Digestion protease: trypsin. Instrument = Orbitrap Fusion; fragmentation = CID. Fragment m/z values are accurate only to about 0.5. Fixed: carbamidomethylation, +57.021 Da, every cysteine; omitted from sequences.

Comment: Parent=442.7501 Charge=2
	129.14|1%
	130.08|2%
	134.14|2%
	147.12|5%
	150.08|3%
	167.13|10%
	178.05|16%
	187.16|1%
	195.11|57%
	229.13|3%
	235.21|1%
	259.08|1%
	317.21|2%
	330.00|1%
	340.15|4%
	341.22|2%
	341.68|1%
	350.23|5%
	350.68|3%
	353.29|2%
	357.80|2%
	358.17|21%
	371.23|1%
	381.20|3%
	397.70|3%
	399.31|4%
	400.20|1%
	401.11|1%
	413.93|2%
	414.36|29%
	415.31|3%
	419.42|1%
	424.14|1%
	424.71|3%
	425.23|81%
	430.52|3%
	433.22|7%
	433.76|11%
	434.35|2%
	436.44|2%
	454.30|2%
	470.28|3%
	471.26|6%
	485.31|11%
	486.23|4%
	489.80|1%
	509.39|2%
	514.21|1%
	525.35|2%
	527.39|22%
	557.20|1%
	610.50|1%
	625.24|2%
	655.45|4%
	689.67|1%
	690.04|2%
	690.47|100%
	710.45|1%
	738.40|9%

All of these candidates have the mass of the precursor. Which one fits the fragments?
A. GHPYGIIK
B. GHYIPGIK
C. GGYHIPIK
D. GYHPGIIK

Answer: B

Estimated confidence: confident, 99%
Interpreted peaks:
y1+ 147.12
a2+ 167.13
b2-NH3+ 178.05
b2+ 195.11
b3-H2O+ 340.15
b3+ 358.17
y4+ or y7++ 414.36
prec-H2O++ 433.76
b4+ 471.26
y5+ 527.39
b6+ 625.24
y6+ 690.47
b7+ 738.40